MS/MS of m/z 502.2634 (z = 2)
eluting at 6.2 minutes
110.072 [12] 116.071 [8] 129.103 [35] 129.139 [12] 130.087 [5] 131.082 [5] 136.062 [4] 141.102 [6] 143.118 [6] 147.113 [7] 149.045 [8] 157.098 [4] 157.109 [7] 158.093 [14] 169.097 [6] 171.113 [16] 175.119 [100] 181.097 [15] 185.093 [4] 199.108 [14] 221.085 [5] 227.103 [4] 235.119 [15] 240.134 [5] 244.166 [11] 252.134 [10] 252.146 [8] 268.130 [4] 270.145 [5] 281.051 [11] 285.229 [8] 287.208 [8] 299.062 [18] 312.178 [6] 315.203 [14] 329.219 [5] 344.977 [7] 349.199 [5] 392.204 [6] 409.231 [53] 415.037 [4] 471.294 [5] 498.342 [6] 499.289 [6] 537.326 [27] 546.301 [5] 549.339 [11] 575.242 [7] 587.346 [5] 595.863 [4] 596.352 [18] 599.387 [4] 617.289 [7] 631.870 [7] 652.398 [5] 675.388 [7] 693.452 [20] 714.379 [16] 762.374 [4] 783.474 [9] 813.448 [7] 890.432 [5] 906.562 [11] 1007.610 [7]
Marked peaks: [(175.12, "y1+"), (546.30, "y4+"), (762.37, "y6+"), (890.43, "y8+"), (171.11, "b2+"), (157.11, "y1-H2O+"), (158.09, "y1-NH3+"), (143.12, "a2+")]
Interpretation: LGASEKNER
Certainty: 99%
Formula: C40H70N14O16
Precursor error: +2.8 ppm
Intensity explained: 23%
Backbone bonds with an ion: 5 of 8
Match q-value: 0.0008
Precursor neutral mass: 1002.512 Da
Stretches of unproven order: S4-E5, K6-E8

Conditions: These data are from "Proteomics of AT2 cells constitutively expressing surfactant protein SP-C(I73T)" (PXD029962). The specimen is from Mus musculus. Recorded for this sample: strain: C57BL/6J; material: isolated lung alveolar type 2 cells; genotype: Sftpc I73T knock-in with Emc3 deletion in AT2 cells (I73T/CreERT;Emc3 flox/flox). Digestion was done with trypsin. Instrument: Q Exactive HF, HCD.